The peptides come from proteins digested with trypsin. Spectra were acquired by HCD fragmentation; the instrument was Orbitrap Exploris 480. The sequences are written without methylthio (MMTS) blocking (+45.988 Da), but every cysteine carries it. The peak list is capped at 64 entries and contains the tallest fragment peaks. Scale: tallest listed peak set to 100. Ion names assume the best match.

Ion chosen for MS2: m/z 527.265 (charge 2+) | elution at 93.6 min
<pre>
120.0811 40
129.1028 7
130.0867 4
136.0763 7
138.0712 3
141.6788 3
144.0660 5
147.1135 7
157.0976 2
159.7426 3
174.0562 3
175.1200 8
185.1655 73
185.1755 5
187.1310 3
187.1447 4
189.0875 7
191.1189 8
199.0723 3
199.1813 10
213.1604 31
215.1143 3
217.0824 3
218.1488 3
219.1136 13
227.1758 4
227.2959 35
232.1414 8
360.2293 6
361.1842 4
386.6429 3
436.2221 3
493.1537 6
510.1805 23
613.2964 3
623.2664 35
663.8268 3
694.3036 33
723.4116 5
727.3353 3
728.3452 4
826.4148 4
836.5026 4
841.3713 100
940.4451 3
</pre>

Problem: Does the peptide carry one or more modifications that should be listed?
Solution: No, nothing to report.

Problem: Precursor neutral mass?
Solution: 1052.515 Da, calculated as (m/z − 1.00728) × 2.

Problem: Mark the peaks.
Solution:
* 175.1200 = y1 +R
* 232.1414 = y2 +G
* 361.1842 = y3 +E
* 510.1805 = y4 +C
* 623.2664 = y5 +I
* 694.3036 = y6 +A
* 841.3713 = y7 +F
* 940.4451 = y8 +V
* 213.1604 = b2 +LV
* 360.2293 = b3 +F
* 215.1143 = y2-NH3
* 493.1537 = y4-NH3
* 185.1655 = a2
* 191.1189 = int. FA-CO
* 219.1136 = int. FA
* 120.0811 = imm(F)

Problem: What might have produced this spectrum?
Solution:
1. LVFAICEGR, confident, 99%